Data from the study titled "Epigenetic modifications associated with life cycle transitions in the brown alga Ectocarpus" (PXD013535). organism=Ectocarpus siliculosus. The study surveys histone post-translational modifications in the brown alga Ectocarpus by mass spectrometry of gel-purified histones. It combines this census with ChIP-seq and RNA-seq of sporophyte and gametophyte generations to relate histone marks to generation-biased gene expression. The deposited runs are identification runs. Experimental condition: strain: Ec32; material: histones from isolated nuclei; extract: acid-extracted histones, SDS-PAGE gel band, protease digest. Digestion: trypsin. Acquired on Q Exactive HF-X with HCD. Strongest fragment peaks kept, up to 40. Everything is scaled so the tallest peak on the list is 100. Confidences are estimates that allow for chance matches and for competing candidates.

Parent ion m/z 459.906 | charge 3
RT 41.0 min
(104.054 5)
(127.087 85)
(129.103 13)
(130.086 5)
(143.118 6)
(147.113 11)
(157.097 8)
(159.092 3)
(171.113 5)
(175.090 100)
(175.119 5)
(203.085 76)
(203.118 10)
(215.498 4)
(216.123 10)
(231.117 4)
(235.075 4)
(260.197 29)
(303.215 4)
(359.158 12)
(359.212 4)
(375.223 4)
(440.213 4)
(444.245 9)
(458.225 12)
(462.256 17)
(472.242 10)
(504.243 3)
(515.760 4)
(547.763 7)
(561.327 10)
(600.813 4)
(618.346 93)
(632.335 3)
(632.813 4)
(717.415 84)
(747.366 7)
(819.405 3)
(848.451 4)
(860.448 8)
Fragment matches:
- immonium M, 104.054
- a2, 143.118
- b2, 171.113
- y1, 175.119
- y2, 303.215
- y8 2+, 504.243
- y9-CH4SO 2+, 515.760
- y9 2+, 547.763
- y11-CH4SO 2+, 600.813
- y5, 632.335
- y11 2+, 632.813
- y6, 747.366
- y7, 860.448
Interpretation: IGLSM(+15.99)IDEAEKR, fairly high
Modifications: oxidation on M5
Elemental formula: C57H100N16O21S
Calculated monoisotopic mass: 1376.6970 Da
Share of listed intensity explained: 9%
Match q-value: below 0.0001
From protein: Cysteine synthase (CYS, D7G5F6)
Organism: Ectocarpus siliculosus
Observed mass: 1376.696 Da
Residues whose order the peaks leave open: E8-E10